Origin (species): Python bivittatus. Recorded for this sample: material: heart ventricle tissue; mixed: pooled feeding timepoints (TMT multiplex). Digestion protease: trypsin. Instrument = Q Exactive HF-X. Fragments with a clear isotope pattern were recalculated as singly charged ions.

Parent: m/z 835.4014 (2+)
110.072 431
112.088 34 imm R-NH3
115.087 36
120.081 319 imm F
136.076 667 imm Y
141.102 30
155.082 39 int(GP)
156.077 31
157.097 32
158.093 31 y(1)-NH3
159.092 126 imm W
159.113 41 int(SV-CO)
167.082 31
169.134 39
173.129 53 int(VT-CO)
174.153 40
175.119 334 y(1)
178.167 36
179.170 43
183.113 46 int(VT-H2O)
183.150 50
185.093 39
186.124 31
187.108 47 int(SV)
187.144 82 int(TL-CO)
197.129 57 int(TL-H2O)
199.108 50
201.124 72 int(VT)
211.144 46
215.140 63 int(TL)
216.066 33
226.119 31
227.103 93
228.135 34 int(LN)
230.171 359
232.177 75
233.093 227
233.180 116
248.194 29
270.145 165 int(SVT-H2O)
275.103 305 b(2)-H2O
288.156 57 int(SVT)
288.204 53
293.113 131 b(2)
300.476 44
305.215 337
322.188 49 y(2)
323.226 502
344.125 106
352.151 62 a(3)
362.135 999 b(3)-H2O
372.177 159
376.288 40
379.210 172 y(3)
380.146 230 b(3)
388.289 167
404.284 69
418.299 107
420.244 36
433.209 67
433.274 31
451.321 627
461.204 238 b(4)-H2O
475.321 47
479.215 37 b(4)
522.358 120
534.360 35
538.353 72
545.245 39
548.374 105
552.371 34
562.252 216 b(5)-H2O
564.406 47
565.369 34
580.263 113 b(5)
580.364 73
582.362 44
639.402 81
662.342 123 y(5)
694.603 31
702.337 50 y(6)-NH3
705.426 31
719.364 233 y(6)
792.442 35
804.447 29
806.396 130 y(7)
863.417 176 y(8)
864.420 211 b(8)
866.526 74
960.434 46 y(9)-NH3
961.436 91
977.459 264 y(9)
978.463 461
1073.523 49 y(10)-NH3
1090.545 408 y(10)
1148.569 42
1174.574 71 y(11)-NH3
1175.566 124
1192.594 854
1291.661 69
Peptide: [+42.0106]-SYSVTLNGSGPWGFR
Probability: 99%
Elemental formula: C76H108N20O23; Precursor error: -0.8 ppm; Share of listed intensity explained: 49%; Backbone bonds with an ion: 12 of 14; Organism: Python bivittatus; Precursor neutral mass: 1668.788 Da